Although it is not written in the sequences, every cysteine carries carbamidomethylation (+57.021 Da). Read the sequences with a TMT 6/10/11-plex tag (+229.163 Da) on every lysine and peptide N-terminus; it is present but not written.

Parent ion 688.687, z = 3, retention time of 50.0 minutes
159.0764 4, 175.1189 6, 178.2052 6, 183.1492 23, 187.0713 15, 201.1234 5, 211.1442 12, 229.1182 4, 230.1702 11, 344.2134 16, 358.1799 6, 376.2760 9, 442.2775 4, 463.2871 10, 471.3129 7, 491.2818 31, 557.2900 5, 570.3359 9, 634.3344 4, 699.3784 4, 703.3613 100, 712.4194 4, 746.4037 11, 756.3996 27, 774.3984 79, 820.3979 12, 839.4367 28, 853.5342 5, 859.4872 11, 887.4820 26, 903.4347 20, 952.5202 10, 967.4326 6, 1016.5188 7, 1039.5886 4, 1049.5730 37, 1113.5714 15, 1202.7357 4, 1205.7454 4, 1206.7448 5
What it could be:
- NFPDAIPLM[Oxidation]GEQALM[Oxidation]R 0.99
Modifications: oxidation on M9 and oxidation on M15
Chemical formula: C87[13C]4H147N22[15N]O27S2
Calculated monoisotopic mass: 2063.0383 Da
Backbone bonds with an ion: 9 of 15
Species: Mus musculus
Neutral mass: 2063.039 Da
Order not fixed by the main ion series: P3-D4, P7-L8, G10-E11, Q12-M15
Assignments:
- internal DA-CO, 159.0764
- y1, 175.1189
- internal IP-CO, 183.1492
- internal DA, 187.0713
- internal IP, 211.1442
- intact tag, 230.1702
- b1, 344.2134
- internal PLM[Oxidation], 358.1799
- y4-CH4SO, 442.2775
- a2, 463.2871
- b2, 491.2818
- y5-CH4SO, 570.3359
- y5, 634.3344
- y6-CH4SO, 699.3784
- b4, 703.3613
- a5, 746.4037
- y7-CH4SO, 756.3996
- b5, 774.3984
- y7, 820.3979
- a6, 859.4872
- b6, 887.4820
- y8-CH4SO, 903.4347
- y8, 967.4326
- y9-CH4SO, 1016.5188
- y10-CH4SO, 1113.5714

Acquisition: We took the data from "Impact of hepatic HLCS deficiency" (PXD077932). This one is from Mus musculus. Recorded for this sample: run type: fraction series; material: liver; genotype: Hlcs floxed; time: 24 h fasted; tmt mix: eGFP-injected control and iCre-injected Hlcs liver knockout; fraction: 1. The digest was prepared with trypsin. How were the spectra acquired? On Orbitrap Fusion Lumos, using HCD.